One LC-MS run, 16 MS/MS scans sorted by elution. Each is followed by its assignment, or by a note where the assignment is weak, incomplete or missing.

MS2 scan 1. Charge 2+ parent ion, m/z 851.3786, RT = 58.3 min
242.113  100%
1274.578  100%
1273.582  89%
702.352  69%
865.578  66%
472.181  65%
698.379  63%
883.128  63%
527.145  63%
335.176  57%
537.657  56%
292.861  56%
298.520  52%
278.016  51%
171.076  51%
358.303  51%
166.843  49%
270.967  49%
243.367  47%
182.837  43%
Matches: unknown

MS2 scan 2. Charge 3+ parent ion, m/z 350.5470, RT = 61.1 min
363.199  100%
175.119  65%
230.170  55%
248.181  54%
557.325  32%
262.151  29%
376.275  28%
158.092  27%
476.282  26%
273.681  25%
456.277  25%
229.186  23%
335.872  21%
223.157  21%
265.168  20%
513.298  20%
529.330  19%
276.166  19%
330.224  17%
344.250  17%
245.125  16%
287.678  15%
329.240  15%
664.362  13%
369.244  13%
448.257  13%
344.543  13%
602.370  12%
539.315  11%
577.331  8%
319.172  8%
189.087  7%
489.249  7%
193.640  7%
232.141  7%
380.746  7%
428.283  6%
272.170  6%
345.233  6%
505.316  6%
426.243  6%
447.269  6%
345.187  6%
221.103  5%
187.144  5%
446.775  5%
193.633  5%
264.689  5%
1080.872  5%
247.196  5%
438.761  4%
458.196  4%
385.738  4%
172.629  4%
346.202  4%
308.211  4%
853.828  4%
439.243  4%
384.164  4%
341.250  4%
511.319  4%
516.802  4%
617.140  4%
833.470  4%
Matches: no confident match

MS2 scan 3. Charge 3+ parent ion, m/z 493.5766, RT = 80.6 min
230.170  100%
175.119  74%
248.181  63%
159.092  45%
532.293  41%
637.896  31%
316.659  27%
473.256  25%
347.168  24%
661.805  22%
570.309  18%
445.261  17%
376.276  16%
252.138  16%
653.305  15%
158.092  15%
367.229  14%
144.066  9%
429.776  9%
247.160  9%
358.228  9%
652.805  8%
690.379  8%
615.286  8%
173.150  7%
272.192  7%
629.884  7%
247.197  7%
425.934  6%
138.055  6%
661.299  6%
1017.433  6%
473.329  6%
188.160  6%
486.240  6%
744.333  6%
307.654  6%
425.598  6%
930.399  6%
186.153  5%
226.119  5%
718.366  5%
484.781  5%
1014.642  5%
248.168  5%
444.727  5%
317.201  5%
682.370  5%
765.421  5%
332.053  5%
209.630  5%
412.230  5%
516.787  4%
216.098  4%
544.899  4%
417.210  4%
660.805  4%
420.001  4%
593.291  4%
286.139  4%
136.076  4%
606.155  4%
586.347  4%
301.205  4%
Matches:
1) (+229.16)-SQSWEERGDR - probable
Fragment ions: 158.092 is y1-NH3; 159.092 is W immonium; 175.119 is y1; 230.170 is whole tag; 252.138 is y4^2; 307.654 is y5-H2O^2; 316.659 is y5^2; 317.201 is b1; 347.168 is y3; 445.261 is b2; 486.240 is y4-NH3; 532.293 is b3; 615.286 is y5-NH3; 652.805 is b9^2; 690.379 is a4; 718.366 is b4; 744.333 is y6-NH3; 930.399 is y7-NH3; 1017.433 is y8-NH3

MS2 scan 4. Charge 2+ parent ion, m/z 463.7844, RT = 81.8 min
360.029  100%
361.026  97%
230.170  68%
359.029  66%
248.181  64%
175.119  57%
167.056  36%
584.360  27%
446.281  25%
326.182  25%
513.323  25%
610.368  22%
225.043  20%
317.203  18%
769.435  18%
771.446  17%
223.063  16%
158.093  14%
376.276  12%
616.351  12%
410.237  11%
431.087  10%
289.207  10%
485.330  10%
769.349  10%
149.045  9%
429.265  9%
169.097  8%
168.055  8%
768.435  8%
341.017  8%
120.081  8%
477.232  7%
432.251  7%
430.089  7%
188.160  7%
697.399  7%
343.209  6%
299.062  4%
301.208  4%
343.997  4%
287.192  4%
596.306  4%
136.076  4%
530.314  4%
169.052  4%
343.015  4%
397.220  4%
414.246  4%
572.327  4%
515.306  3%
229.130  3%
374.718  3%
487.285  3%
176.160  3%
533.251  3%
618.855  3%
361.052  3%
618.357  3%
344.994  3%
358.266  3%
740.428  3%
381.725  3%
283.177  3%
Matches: no peptide assigned

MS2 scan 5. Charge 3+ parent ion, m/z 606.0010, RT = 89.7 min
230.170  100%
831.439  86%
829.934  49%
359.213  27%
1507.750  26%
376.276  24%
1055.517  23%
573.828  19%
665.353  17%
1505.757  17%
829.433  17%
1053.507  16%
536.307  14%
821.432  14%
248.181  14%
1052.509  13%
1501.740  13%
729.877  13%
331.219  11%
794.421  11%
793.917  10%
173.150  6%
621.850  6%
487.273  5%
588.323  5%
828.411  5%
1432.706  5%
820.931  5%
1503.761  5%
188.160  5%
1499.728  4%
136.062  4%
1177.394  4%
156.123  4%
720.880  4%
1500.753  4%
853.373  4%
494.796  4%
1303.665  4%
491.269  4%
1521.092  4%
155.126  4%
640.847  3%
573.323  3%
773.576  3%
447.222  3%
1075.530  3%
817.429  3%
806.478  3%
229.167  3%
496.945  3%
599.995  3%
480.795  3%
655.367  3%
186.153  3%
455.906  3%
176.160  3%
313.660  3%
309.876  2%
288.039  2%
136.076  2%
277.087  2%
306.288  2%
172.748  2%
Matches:
1) (+229.16)-EQSGK(+229.16)YEC(+57.02)K(+229.16) - probable
Fragment ions: 136.076 is Y immonium; 230.170 is whole tag; 331.219 is a1; 359.213 is b1; 376.276 is y1; 487.273 is b2; 494.796 is b5^2; 536.307 is y2; 599.995 is p-H2O^3; 621.850 is y6^2; 640.847 is b7^2; 665.353 is y3; 720.880 is y8-NH3^2; 828.411 is y4

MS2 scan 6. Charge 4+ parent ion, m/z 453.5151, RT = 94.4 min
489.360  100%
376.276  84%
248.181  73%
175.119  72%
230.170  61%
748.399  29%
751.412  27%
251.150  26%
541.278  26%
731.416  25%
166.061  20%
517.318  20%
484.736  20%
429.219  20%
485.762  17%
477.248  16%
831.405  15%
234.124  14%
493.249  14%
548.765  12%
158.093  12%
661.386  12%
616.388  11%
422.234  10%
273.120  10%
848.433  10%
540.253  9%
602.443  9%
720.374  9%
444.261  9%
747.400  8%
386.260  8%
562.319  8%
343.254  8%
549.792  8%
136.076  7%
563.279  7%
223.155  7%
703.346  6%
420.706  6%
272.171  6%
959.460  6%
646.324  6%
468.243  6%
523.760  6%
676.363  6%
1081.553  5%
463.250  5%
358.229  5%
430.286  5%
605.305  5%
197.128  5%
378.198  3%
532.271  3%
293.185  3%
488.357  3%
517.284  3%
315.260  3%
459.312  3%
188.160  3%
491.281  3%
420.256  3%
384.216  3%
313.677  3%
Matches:
1) (+229.16)-IHGTEEGQQILK(+229.16) - probable
Fragment ions: 230.170 is whole tag; 315.260 is a1; 343.254 is b1; 376.276 is y1; 384.216 is b5^2; 468.243 is b7-H2O^2; 477.248 is b7^2; 489.360 is y2; 532.271 is b8-H2O^2; 541.278 is b8^2; 602.443 is y3; 605.305 is b9^2; 1081.553 is b8

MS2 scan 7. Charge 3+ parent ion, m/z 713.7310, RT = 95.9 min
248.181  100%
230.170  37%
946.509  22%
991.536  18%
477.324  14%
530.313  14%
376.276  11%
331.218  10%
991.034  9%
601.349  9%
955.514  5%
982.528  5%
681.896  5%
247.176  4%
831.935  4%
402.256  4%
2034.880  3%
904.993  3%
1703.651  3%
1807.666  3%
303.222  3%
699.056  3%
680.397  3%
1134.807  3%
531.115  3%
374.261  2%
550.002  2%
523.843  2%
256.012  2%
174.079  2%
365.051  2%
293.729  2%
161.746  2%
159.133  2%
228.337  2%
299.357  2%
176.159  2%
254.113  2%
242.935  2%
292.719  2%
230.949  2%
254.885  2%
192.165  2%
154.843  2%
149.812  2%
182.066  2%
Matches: no peptide assigned

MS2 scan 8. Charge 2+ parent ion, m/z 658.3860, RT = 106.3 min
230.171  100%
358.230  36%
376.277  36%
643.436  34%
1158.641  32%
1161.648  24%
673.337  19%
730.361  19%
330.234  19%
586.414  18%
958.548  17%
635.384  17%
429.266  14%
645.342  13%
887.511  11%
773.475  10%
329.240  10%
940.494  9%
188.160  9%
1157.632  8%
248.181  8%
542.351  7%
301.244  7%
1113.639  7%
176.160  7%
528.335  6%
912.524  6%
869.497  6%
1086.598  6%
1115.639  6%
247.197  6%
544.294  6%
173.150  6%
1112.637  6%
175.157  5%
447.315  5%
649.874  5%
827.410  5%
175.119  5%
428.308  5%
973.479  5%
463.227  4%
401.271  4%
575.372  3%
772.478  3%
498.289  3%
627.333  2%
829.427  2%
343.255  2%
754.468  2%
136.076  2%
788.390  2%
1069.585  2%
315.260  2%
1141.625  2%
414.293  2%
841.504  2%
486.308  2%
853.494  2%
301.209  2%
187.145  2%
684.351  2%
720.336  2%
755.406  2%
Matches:
1) (+229.16)-QADLPDAK(+229.16) - uncertain
Fragment ions: 230.171 is whole tag; 330.234 is a1; 358.230 is b1; 376.277 is y1; 401.271 is a2; 429.266 is b2; 447.315 is y2; 544.294 is b3; 649.874 is p-NH3^2; 754.468 is y5-H2O; 772.478 is y5; 869.497 is y6-H2O; 887.511 is y6; 940.494 is b7; 958.548 is y7

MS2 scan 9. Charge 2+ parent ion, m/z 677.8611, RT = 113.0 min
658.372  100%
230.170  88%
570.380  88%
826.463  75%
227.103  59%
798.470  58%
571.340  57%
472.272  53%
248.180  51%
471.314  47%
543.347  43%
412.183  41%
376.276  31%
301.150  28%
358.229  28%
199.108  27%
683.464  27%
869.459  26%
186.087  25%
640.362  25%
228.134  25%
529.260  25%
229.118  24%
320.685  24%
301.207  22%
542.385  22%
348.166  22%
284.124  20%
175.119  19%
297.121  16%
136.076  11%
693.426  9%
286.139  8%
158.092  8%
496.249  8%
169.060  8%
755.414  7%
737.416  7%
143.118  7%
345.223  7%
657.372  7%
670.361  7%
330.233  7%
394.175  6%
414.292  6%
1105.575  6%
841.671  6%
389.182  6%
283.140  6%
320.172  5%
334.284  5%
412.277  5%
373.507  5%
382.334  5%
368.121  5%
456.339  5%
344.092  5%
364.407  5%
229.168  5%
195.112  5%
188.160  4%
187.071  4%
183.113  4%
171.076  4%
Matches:
1) (+229.16)-QNVSPAPEGQV - probable
Fragment ions: 228.134 is y2-H2O; 229.118 is y2-NH3; 230.170 is whole tag; 283.140 is int NVS-H2O; 284.124 is int PEG; 286.139 is y3-NH3; 301.150 is int NVS; 330.233 is a1; 358.229 is b1; 412.183 is int PEGQ; 472.272 is b2; 529.260 is y5; 543.347 is a3; 571.340 is b3; 640.362 is b4-H2O; 658.372 is b4; 737.416 is b5-H2O; 798.470 is a6; 826.463 is b6

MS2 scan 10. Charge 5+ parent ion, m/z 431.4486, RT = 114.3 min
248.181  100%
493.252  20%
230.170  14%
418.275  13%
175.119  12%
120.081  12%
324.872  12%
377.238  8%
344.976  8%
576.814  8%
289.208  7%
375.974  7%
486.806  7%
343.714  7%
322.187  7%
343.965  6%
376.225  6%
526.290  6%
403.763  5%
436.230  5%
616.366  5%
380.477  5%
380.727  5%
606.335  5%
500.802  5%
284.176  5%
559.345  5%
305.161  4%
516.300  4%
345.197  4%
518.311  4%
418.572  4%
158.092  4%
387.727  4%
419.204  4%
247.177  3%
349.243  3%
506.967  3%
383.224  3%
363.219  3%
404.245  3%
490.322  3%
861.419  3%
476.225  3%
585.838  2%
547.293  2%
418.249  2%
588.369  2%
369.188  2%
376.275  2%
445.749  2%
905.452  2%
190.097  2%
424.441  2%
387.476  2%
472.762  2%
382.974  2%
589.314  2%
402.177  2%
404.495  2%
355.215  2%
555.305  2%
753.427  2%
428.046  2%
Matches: no peptide assigned

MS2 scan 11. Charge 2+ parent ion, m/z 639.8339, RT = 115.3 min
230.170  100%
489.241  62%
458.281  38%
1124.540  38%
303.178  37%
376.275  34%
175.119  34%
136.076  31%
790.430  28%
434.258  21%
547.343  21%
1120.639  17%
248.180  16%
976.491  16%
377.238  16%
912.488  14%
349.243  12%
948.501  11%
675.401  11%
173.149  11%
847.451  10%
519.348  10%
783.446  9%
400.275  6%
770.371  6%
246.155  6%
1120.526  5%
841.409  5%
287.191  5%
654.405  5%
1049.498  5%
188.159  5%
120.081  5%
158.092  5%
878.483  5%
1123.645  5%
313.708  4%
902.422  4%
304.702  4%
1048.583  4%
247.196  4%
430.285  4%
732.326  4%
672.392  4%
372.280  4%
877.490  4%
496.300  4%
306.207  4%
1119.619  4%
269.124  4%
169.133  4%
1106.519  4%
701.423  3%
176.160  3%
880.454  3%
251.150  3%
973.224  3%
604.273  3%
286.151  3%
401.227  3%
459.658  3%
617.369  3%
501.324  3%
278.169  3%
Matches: unidentified

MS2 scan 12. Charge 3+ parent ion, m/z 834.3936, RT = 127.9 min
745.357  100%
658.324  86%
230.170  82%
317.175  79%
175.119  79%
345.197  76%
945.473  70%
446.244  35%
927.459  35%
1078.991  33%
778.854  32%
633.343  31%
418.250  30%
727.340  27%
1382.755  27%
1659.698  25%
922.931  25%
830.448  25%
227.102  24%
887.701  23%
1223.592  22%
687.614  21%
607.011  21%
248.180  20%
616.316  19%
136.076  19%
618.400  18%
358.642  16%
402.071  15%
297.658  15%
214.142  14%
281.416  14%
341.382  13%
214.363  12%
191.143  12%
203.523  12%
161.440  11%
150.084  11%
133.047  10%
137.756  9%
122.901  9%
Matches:
1) (+229.16)-DTPDSLSPETYGNFDSQSRR - probable
Fragment ions: 136.076 is Y immonium; 175.119 is y1; 227.102 is int PE; 230.170 is whole tag; 317.175 is y5^2; 345.197 is b1; 418.250 is y3; 446.244 is b2; 616.316 is y5-NH3; 633.343 is y5; 658.324 is b4; 727.340 is b5-H2O; 745.357 is b5; 778.854 is y13^2; 927.459 is b7-H2O; 945.473 is b7; 1078.991 is y19^2

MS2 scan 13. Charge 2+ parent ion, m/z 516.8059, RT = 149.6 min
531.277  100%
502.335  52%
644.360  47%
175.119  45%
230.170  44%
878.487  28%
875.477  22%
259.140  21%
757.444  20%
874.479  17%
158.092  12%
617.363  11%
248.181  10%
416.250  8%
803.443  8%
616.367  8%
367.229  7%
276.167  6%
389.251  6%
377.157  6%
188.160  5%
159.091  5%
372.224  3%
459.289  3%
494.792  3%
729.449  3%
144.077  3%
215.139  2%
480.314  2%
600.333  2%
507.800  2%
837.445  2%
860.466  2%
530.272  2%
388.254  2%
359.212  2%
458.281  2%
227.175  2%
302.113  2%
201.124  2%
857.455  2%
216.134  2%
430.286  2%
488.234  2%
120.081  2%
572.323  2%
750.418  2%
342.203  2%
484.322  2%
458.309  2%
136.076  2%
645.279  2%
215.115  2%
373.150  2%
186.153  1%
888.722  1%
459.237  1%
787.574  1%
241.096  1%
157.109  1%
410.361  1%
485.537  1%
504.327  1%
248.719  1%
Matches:
1) (+229.16)-DNALLTR via the M+1 peak - outside chance
Fragment ions: 157.109 is y1-H2O; 158.092 is y1-NH3; 175.119 is y1; 230.170 is whole tag; 259.140 is y2-NH3; 276.167 is y2; 372.224 is y3-NH3; 389.251 is y3; 459.237 is b2; 484.322 is y4-H2O; 502.335 is y4; 530.272 is b3; 531.277 is b3+i

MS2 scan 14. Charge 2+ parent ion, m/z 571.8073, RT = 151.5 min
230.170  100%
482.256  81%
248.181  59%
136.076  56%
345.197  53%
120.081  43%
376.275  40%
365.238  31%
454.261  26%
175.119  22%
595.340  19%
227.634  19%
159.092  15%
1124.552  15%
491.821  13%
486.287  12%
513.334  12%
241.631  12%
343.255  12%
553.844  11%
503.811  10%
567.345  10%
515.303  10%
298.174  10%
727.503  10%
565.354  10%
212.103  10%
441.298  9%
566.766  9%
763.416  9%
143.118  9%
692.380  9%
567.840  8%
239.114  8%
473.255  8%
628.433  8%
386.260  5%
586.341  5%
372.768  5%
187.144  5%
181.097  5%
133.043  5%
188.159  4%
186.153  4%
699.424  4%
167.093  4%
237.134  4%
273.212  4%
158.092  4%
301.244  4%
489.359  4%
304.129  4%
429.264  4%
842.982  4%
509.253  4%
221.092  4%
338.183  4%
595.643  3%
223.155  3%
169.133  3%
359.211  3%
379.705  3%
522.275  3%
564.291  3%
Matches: not identified

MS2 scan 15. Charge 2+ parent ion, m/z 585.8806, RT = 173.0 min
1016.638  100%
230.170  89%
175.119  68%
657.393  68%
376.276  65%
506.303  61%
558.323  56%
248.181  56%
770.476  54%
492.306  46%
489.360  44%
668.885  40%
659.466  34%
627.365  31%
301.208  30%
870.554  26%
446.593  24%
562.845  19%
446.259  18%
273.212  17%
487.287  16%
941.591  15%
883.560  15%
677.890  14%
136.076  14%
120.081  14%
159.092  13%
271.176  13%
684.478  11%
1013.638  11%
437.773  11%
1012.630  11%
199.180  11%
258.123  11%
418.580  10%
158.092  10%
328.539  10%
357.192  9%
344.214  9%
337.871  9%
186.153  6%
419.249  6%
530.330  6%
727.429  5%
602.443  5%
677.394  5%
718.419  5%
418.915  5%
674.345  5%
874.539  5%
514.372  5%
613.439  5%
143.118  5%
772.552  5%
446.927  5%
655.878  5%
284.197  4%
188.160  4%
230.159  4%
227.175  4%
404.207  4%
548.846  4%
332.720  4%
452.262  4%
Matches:
1) (+229.16)-AWLLGLLR - favoured
2) (+229.16)-AWLGLLLR - outside chance
Fragment ions under the best match: 158.092 is y1-NH3; 159.092 is W immonium; 175.119 is y1; 230.170 is whole tag; 271.176 is y2-NH3; 273.212 is a1; 284.197 is int LLG; 301.208 is b1; 487.287 is b2; 684.478 is y6; 770.476 is b5; 870.554 is y7; 883.560 is b6

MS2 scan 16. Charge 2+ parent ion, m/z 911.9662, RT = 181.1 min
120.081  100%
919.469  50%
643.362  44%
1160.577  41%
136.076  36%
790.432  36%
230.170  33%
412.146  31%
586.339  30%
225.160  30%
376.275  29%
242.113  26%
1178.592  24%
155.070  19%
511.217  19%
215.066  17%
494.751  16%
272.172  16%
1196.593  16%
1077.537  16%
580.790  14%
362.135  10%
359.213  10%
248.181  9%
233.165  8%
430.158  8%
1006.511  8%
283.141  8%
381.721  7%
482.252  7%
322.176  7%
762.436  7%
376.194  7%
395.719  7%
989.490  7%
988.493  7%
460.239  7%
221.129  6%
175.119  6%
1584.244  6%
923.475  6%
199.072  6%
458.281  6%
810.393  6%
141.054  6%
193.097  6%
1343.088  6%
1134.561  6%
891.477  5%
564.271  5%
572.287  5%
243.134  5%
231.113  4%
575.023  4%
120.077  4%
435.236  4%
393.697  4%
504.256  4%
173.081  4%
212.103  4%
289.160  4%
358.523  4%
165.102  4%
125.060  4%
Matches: no reliable match

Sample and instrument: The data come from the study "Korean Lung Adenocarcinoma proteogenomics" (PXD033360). The material is from Homo sapiens. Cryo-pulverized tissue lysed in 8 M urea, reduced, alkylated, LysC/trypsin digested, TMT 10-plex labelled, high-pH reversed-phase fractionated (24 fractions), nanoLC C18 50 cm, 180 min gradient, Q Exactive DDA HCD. Sample conditions: material: lung tissue; clinical group: never-smoker lung adenocarcinoma without EGFR or ALK alteration; extract: tryptic peptides, high-pH reversed-phase fraction, global proteome; fraction: 13. Digestion: trypsin. These are HCD spectra acquired on Q Exactive.